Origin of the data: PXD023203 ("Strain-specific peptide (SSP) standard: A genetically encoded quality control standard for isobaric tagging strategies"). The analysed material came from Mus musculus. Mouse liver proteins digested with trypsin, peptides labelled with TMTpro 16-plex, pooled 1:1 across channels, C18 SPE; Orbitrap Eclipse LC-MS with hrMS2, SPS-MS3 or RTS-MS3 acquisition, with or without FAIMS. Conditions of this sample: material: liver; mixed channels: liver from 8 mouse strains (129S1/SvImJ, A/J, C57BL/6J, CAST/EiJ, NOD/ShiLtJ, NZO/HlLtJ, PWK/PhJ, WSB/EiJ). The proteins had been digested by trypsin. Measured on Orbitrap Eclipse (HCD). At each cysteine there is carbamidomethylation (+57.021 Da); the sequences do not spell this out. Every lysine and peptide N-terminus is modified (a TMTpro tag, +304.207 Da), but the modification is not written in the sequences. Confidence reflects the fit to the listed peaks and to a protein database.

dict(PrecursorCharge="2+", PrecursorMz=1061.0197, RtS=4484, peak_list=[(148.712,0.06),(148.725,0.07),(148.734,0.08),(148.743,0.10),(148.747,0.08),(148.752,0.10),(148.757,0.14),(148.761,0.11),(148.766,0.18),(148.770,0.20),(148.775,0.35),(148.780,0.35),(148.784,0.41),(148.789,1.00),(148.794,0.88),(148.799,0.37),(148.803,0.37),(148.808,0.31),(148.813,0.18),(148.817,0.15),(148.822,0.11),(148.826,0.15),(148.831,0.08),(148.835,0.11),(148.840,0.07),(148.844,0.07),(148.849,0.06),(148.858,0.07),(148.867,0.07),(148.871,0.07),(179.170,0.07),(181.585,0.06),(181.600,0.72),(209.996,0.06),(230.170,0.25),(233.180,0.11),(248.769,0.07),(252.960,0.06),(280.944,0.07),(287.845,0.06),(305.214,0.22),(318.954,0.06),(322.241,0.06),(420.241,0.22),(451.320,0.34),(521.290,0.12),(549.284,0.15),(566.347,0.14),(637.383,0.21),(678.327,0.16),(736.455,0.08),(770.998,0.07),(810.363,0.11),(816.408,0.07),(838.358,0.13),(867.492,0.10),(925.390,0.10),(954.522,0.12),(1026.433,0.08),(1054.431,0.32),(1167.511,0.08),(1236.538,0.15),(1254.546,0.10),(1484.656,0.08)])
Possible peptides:
- DEECSELSMVADK (firm)
Mods: only the fixed ones | Elemental formula: C75[13C]14H147N17[15N]4O33S2 | Precursor error: -0.7 ppm | Share of listed intensity explained: 27% | Bonds covered: 12 of 12 | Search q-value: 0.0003 | Precursor neutral mass: 2120.025 Da
Matched peaks: 305.214 [tag ion], 420.241 [b1+], 451.320 [y1+], 521.290 [a2+], 549.284 [b2+], 566.347 [y2+], 637.383 [y3+], 678.327 [b3+], 736.455 [y4+], 810.363 [a4+], 838.358 [b4+], 867.492 [y5+], 925.390 [b5+], 954.522 [y6+], 1026.433 [a6+], 1054.431 [b6+], 1167.511 [b7+], 1236.538 [b8-H2O+], 1254.546 [b8+], 1484.656 [b10+]